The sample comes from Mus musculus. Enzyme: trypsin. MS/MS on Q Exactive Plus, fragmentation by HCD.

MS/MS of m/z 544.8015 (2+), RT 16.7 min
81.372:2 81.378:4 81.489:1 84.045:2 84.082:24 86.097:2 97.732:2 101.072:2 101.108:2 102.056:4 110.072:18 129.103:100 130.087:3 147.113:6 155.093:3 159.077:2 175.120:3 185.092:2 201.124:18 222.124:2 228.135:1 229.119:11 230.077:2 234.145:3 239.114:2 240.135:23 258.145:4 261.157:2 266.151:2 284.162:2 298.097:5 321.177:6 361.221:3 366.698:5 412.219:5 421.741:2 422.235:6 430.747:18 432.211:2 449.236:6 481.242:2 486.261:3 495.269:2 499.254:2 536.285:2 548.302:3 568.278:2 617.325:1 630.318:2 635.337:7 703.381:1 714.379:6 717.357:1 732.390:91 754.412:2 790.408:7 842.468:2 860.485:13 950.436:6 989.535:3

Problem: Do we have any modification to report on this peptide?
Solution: The answer is no.

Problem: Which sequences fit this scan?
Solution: VEKPSVQSSK
Posterior probability: 0.99
Competing matches: nothing close

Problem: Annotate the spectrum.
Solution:
ion	m/z
Imm-E-H2O	84.045
Imm-K-NH3	84.082
Imm-Q	101.072
Imm-K	101.108
Imm-E	102.056
y1-H2O	129.103
y1-NH3	130.087
y1	147.113
PS internal	185.092
a2	201.124
VQ internal	228.135
b2	229.119
y2	234.145
EK-H2O internal	240.135
EK internal	258.145
PSV-H2O internal	266.151
PSV internal	284.162
y3	321.177
y7 2+	366.698
PSVQ internal	412.219
y8-H2O 2+	421.741
y8-NH3 2+	422.235
y8 2+	430.747
y4-NH3	432.211
y4	449.236
y9-H2O 2+	486.261
y9 2+	495.269
PSVQS internal	499.254
precursor-NH3 2+	536.285
y5	548.302
y6-H2O	617.325
y6	635.337
y7-H2O	714.379
y7	732.390
y8-H2O	842.468
y8	860.485
y9	989.535